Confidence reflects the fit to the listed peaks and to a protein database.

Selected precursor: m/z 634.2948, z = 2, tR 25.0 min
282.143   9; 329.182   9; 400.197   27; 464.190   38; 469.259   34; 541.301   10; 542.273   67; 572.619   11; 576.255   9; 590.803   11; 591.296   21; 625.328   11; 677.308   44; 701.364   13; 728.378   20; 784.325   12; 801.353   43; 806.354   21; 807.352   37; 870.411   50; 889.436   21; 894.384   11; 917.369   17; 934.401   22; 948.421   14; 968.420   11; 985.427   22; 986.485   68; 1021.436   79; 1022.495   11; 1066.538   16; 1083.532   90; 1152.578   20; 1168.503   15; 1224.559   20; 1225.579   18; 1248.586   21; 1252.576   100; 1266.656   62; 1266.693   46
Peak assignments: y3 464.190 | y5 677.308 | y6 806.354 | y7 934.401 | y8 1021.436 | y9 1168.503 | y7-NH3 917.369
What it could be:
- VFSQENVC[Propionamide]DR (99%)
PTMs: propionamide on C8
Chemical formula: C52H82N16O19S
Theoretical neutral mass: 1266.5663 Da
Matched intensity: 20%
Bonds covered: 6 of 9
Protein's organism: Homo sapiens
Measured neutral mass: 1266.575 Da

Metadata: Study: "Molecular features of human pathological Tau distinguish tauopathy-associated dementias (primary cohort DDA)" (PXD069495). Sample: Homo sapiens. Sample details: material: cerebral cortex; clinical group: chronic traumatic encephalopathy; extract: sarkosyl-insoluble fraction. The proteins underwent trypsin digestion. Source instrument: timsTOF Pro.